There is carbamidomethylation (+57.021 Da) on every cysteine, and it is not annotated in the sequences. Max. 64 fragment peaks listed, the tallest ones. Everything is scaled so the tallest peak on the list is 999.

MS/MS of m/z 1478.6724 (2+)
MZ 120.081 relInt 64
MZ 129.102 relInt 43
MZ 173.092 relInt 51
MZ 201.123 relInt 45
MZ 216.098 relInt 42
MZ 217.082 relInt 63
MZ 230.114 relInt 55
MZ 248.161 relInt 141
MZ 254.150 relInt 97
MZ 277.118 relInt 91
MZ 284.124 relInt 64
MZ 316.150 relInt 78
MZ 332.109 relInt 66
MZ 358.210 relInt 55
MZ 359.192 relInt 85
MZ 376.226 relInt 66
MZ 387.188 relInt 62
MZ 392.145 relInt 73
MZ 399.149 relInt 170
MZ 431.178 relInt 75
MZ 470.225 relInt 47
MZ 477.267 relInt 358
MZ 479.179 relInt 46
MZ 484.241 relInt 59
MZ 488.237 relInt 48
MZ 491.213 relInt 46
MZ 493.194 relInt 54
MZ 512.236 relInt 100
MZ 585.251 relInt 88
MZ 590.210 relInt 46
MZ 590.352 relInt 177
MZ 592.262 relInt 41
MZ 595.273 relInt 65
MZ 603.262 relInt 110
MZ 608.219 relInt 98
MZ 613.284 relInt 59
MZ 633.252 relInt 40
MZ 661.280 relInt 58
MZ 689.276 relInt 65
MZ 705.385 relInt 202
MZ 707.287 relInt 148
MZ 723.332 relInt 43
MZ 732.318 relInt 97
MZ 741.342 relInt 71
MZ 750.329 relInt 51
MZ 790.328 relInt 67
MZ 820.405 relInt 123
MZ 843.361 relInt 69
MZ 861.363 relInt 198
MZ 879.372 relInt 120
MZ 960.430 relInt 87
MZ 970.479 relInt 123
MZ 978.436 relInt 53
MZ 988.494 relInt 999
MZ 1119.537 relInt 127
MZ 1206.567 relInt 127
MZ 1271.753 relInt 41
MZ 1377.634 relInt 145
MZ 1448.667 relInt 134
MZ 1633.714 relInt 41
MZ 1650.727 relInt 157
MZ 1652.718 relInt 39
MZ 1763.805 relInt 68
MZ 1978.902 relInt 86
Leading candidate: ATVDTDFEVSQISDAGNSMPADDITQTK - near certain
Modified residues: none
Taxon: Spodoptera frugiperda
Peaks accounted for:
988.49 y9
477.27 y4
705.39 y6
861.36 b8-H2O
590.35 y5
399.15 int PADD
1650.73 y16
1377.63 y13
248.16 y2
1448.67 y14
1206.57 y11
1119.54 y10
970.48 y9-H2O
820.41 y7
879.37 b8
603.26 b6
512.24 int PADDI
732.32 b7-H2O
254.15 b3-H2O
277.12 int FE
585.25 b6-H2O
960.43 b9-H2O
1978.90 y19
359.19 y3-NH3
316.15 int TVD
431.18 int VDTD
392.15 int DFE
1763.81 y17
332.11 int DTD
120.08 immonium F
284.12 int PAD
217.08 int DT
387.19 b4
613.28 int PADDIT
358.21 y3-H2O
230.11 int TQ
493.19 int TDFE
978.44 b9
173.09 b2
750.33 b7
488.24 b5
470.23 b5-H2O
479.18 int DTDF
491.21 int DFEV
201.12 int TV
129.10 y1-H2O
216.10 int SQ
1633.71 y16-NH3

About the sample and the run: Species in the dataset: Spodoptera frugiperda and Trichoplusia ni. Recorded for this sample: strain: Sf21; material: cells; extract: tryptic peptides, high pH reversed-phase prefractionated; method: MaxQuant Andromeda peak list, HCD FTMS. Proteolysis: trypsin. Processing: isotope clusters collapsed and converted to charge 1; other peaks left as measured.